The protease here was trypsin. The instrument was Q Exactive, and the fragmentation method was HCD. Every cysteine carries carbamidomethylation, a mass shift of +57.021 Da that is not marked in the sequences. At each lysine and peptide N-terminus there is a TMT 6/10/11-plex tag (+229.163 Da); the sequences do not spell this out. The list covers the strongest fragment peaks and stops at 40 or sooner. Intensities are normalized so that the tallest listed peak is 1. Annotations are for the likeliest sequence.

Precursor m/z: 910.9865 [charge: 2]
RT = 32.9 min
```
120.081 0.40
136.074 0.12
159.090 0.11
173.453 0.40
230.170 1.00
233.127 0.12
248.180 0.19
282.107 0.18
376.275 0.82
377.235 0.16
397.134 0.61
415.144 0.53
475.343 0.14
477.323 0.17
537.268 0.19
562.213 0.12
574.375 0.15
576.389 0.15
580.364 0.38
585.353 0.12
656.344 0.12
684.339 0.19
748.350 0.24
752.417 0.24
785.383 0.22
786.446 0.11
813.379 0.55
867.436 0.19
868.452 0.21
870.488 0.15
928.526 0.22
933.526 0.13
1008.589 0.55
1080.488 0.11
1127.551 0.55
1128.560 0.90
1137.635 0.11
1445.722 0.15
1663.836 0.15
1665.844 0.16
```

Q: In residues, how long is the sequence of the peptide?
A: The peptide has 11 residues.

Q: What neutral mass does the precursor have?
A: Using (m/z − 1.00728) × 2, the mass is 1819.958 Da.

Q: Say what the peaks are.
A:
y1+ +K	376.275
y2+ +V	475.343
y3+ +T	576.389
y7+	1008.589
y8+ +E	1137.635
b1+ +F	377.235
b2+ +C	537.268
b3+ +F	684.339
b4+ +E	813.379
b7-H2O+	1080.488
a3+	656.344
a4+	785.383
immonium F	120.081
whole tag	230.170

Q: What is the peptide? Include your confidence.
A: FCFEPTSFTVK, secure, 99%

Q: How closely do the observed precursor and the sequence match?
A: Calculated m/z 910.9865 implies an error of 0.0 ppm.

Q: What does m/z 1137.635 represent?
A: The ion at m/z 1137.635 is y8+, corresponding to the last 8 residues (EPTSFTVK), charge 1+.